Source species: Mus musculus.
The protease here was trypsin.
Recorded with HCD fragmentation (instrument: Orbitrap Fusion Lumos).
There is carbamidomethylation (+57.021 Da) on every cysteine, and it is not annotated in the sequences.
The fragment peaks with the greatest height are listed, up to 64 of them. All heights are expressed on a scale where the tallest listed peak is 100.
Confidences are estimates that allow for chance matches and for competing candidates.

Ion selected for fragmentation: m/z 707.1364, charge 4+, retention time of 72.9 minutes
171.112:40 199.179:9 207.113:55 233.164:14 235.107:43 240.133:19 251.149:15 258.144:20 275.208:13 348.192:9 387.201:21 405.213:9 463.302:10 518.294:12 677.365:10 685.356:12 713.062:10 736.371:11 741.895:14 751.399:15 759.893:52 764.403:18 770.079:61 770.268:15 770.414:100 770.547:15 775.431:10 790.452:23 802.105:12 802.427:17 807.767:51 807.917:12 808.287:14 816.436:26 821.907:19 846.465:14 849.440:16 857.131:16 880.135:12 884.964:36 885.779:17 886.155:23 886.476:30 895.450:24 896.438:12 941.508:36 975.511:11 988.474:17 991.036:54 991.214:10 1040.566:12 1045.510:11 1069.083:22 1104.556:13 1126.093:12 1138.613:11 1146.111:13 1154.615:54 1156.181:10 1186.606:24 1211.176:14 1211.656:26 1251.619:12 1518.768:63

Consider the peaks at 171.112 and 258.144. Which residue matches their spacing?
The difference is 87.032, which corresponds to serine (S), residue mass 87.032.

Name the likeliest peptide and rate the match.
AVSFIGNGVVIHLPGLFEEAEKNEKK
Confidence: 0.99

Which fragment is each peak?
171.11 = b2; 207.11 = int(SF-CO); 235.11 = int(SF); 240.13 = b3-H2O; 251.15 = int(IH); 258.14 = b3; 275.21 = y2; 348.19 = int(SFI); 387.20 = b4-H2O; 405.21 = b4; 463.30 = int(VIHL); 518.29 = b5; 713.06 = y19+++; 759.89 = y13++; 770.08 = b22+++; 770.41 = b22+++ isotope; 775.43 = y6; 807.77 = y22+++; 807.92 = y14-NH3++; 816.44 = y14++; 846.47 = y7; 884.96 = y15++; 941.51 = y16++; 975.51 = y8; 991.04 = y17++; 1040.57 = y18++; 1069.08 = y19++; 1104.56 = y9; 1126.09 = y20++; 1146.11 = b22-NH3++; 1154.62 = b22++; 1211.18 = y22++; 1211.66 = b23++; 1251.62 = y10; 1518.77 = y13

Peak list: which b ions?
b2, b3, b4, b5, b22 and b23.